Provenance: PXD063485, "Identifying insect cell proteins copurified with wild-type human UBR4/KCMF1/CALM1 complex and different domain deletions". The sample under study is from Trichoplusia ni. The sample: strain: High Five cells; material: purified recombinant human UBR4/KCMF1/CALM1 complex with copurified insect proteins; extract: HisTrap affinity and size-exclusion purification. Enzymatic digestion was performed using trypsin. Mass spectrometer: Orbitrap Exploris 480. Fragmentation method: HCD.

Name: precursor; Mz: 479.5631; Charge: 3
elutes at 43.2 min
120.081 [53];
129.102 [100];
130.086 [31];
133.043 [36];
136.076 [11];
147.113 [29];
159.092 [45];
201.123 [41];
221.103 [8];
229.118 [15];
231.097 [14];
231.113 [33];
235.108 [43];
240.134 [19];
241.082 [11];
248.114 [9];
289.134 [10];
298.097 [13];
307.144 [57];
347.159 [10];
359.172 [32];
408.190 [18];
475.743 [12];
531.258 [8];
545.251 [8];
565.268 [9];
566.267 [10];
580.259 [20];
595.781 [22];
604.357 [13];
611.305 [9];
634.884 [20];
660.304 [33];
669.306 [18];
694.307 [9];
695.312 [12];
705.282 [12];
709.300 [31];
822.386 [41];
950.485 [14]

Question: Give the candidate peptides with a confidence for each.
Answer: VEEEKLEC[Carbamidomethyl]LC[Carbamidomethyl]K
Assignment confidence: 99%

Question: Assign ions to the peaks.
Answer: {"y1": 147.113, "y2": 307.144, "y4": 580.259, "y5": 709.300, "y6": 822.386, "y7": 950.485, "y7^2": 475.743, "y10^2": 669.306, "b2": 229.118, "y1-H2O": 129.102, "y1-NH3": 130.086, "y2-H2O": 289.134, "y8-H2O^2": 531.258, "y9-H2O^2": 595.781, "y10-H2O^2": 660.304, "a2": 201.123, "imm(C(cam))": 133.043}

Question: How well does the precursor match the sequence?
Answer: Calc. m/z 479.5635, error -0.9 ppm.

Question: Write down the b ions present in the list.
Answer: b2.